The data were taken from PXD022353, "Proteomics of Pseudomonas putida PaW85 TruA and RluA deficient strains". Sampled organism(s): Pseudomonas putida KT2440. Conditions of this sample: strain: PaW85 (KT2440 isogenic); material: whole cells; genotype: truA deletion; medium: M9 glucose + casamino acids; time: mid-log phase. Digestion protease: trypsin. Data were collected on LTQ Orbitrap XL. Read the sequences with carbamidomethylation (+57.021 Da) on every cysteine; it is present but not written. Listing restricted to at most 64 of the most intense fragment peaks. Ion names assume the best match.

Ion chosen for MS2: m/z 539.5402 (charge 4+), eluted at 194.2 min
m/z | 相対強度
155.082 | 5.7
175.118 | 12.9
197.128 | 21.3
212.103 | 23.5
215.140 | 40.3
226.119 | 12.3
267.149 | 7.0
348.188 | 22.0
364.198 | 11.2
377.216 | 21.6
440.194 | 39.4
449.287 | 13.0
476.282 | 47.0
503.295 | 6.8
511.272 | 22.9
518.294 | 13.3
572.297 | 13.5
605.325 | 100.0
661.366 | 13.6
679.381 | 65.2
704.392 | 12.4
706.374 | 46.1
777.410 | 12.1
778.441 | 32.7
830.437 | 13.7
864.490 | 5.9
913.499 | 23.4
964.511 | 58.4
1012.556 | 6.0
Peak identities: 212.103 internal PGG | 348.188 y3 | 440.194 internal PGGPM | 518.294 y5 | 572.297 y12^2+ | 605.325 y6 | 704.392 y7 | 913.499 b8 | 1012.556 b9
Top candidate: FGHLPTIFVPGGPMVSGISNK (possible, 45%); FGHLPTLFVPGGPMVSGISNK (possible, 45%)